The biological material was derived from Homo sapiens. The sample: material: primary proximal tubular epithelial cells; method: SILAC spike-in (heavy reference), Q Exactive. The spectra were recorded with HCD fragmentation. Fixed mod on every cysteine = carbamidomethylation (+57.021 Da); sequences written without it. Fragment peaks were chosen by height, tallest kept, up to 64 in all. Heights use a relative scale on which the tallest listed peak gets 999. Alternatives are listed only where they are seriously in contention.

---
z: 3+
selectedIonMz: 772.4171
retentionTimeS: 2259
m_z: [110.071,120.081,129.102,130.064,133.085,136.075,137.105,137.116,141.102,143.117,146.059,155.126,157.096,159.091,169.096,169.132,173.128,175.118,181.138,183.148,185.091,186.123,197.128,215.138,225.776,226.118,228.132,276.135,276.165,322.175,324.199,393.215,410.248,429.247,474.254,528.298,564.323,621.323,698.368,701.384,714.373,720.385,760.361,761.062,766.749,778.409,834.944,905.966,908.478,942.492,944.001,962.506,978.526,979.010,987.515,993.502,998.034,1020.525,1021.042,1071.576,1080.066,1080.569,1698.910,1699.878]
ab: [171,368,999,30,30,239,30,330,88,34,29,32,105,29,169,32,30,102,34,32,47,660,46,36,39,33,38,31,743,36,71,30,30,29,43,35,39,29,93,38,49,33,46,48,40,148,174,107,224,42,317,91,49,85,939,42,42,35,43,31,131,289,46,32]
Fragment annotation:
* 175.118 = y1 +R
* 276.165 = y2 +T
* 714.373 = y13++
* 778.409 = y14++ +Q
* 834.944 = y15++ +L
* 908.478 = y16++ +F
* 944.001 = y17++ +A
* 987.515 = y18++ +S
* 1080.066 = y20++ +GK
* 720.385 = y20+++
* 157.096 = b2 +GV
* 429.247 = b5 +GKS
* 1020.525 = b20++
* 978.526 = y18-H2O++
* 979.010 = y18-NH3++
* 1071.576 = y20-NH3++
* 324.199 = b4-H2O
* 942.492 = b10-NH3
* 129.102 = a2
* 186.123 = a3
* 766.749 = prec-NH3+++
* 228.132 = GLG internal
* 110.071 = H immonium
* 120.081 = F immonium
* 1080.569 = y20++ isotope
Proposed peptide: GVGKSAFLQAFLGRGLGHQDTR (90%)
Modifications: none | Molecular formula: C102H163N33O29 | Theoretical neutral mass: 2314.2294 Da | Precursor mass error: +0.0 ppm | Cleavages seen: 9 of 21 | Organism: Homo sapiens | Precursor neutral mass: 2314.229 Da